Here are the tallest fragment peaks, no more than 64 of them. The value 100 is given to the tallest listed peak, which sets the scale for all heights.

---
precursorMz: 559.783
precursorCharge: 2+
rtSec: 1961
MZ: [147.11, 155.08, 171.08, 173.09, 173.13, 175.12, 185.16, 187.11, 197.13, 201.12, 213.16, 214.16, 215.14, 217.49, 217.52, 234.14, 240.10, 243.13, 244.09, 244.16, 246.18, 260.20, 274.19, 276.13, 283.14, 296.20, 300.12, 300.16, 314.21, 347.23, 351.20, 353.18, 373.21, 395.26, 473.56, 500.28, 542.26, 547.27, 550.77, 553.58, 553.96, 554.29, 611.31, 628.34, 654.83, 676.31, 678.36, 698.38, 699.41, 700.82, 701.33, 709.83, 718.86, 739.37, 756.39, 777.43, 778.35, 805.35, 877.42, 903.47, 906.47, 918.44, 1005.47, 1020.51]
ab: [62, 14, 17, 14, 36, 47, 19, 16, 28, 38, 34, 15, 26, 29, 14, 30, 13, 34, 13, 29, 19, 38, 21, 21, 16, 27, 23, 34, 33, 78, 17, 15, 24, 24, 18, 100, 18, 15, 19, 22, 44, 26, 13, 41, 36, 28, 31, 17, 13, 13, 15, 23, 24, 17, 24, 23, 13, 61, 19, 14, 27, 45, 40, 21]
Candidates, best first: {"LSIEESSPEK": "99%"}
Mods: none | Theoretical neutral mass: 1117.5503 Da | Backbone bonds with an ion: 7 of 9 | Protein: Nuclear receptor corepressor 1 (NCOR1, A0AAA9RZH3) | Protein positions: 1257-1266 | Protein's organism: Bos taurus | Precursor neutral mass: 1117.551 Da
Peak annotations: 147.11 [y1] | 805.35 [y7] | 918.44 [y8] | 1005.47 [y9] | 201.12 [b2] | 173.13 [a2] | 314.21 [b3] | 676.31 [y6] | 296.20 [b3-H2O] | 373.21 [y3] | 550.77 [p-H2O^2] | 547.27 [y5]

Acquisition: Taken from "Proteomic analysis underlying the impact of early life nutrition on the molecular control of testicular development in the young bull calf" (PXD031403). Sample organism: Bos taurus. The sample: material: testes parenchyma. Enzyme used for proteolysis: trypsin. Run on Q Exactive, fragmented with HCD.